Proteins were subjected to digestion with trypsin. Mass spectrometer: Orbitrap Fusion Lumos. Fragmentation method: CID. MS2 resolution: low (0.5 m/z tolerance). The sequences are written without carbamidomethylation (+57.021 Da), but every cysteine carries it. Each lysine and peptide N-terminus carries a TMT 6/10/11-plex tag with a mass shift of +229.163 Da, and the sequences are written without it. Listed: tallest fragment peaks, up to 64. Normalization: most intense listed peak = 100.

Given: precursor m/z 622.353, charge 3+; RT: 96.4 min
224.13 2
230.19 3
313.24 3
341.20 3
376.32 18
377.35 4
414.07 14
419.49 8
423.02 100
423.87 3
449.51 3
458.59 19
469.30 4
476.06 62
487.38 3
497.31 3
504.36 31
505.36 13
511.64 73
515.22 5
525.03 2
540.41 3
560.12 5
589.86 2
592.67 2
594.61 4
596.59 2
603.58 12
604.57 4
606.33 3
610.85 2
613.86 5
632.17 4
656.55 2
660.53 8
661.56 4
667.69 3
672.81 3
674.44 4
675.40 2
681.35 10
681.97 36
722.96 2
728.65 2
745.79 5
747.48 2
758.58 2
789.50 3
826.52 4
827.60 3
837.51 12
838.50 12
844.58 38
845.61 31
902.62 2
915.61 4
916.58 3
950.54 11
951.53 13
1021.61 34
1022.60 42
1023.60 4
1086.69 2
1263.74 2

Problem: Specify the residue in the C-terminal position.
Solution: Lysine (K)

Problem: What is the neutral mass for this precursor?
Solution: 1864.037 Da. Working: subtract the proton mass 1.00728 from the m/z, then multiply by 3.

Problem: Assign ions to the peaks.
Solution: y1 +K at 376.32, y2 +Q at 504.36, y4 +GV at 660.53, y5 +S at 747.48, y6 +P at 844.58, y6^2 at 423.02, y7 +A at 915.61, y7^2 at 458.59, y9^2 +YI at 596.59, b4 at 674.44, b5 +Y at 837.51, b5^2 at 419.49, b6 +I at 950.54, b6^2 at 476.06, b7 +A at 1021.61, b7^2 at 511.64, b11^2 at 681.35, y2-NH3 at 487.38, y6-H2O at 826.52, y6-H2O^2 at 414.07, b9^2 or y3 at 603.58, y1 isotope at 377.35, y2 isotope at 505.36, y4 isotope at 661.56

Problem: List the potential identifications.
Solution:
#1 SDEIYIAPSGVQK [0.99]

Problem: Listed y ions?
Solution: y1, y2, y4, y5, y6, y7 and y9.